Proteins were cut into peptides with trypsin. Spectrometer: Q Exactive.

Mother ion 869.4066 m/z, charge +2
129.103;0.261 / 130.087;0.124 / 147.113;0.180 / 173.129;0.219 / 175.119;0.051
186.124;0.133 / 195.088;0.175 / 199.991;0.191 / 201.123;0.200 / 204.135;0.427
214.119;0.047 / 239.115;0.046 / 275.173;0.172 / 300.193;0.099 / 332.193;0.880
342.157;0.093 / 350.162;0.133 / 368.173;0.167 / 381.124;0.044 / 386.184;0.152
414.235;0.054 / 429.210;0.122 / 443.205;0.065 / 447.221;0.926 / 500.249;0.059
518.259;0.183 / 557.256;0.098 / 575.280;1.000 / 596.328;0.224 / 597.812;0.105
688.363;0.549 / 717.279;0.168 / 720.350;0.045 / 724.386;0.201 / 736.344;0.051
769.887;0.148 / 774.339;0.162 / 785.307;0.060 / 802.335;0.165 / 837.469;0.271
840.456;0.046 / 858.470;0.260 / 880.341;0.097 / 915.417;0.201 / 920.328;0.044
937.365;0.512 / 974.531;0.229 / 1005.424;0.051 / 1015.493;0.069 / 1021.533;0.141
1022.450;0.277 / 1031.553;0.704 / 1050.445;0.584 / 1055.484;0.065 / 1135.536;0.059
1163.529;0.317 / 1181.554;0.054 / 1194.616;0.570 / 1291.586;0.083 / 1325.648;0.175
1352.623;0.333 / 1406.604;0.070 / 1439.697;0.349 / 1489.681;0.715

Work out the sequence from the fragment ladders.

Since the precursor at m/z 869.4066 has charge 2+, its neutral mass is 1736.799 Da.

Starting from water plus a proton (19.018), the y series reads from the C-terminus:
y1 147.113: +128.095 = K
y2 204.135: +57.022 = G
y3 275.173: +71.038 = A
y4 332.193: +57.020 = G
y5 447.221: +115.028 = possibly D
y6 518.259: +71.038 = A
y7 575.280: +57.021 = G
y8 688.363: +113.083 = L/I
y10 858.470: +170.107 = possibly A + V, or G + L/I
y11 1021.533: +163.063 = Y
y12 1181.554: +160.021 = C(+57.02)
y14 1352.623: +171.069 = possibly G + N
y15 1489.681: +137.058 = H
The gap from the last y ion to the whole peptide (MH+) is 248.12, which corresponds to possibly F + T

The b-ion series, read from the N-terminus, with a start of 1.007 (one proton):
b 386.184: +385.177 = an unassigned stretch
b 443.205: +57.021 = G
b 717.279: +274.074 = possibly C(+57.02) + N
b 880.341: +163.062 = Y
b 937.365: +57.024 = G
b 1050.445: +113.080 = L/I
b 1163.529: +113.084 = L/I
b 1291.586: +128.057 = possibly Q, or A + G
b 1406.604: +115.018 = possibly D

Joining the ladders at b 443.205 and y 1181.554: 114.05 = N

Reading, N- to C-terminus: <248.12>HGNC(+57.02)YGLLGA<115.018>GAGK (unresolved stretches are given as masses). L is written for L/I.

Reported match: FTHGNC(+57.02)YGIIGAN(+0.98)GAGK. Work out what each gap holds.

Gap 248.12 -> FT (248.116)
Gap 115.018 -> N(+0.98) (115.027)
The whole peptide comes to 1736.794 Da, against 1736.799 measured.

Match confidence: confident, 99%
Ion assignments: y1 147.113 | y2 204.135 | y3 275.173 | y4 332.193 | y5 447.221 | y6 518.259 | y7 575.280 | y8 688.363 | y10 858.470 | y11 1021.533 | y12 1181.554 | y14 1352.623 | y15 1489.681 | b3 386.184 | b4 443.205 | b6 717.279 | b7 880.341 | b8 937.365 | b9 1050.445 | b10 1163.529 | b12 1291.586 | b13 1406.604 | y1-H2O 129.103 | y1-NH3 130.087 | y2-H2O 186.124 | b3-H2O 368.173 | b8-NH3 920.328 | a9 1022.450 | a10 1135.536 | int. HG 195.088 | int. TH 239.115 | int. C(+57.02)YG 381.124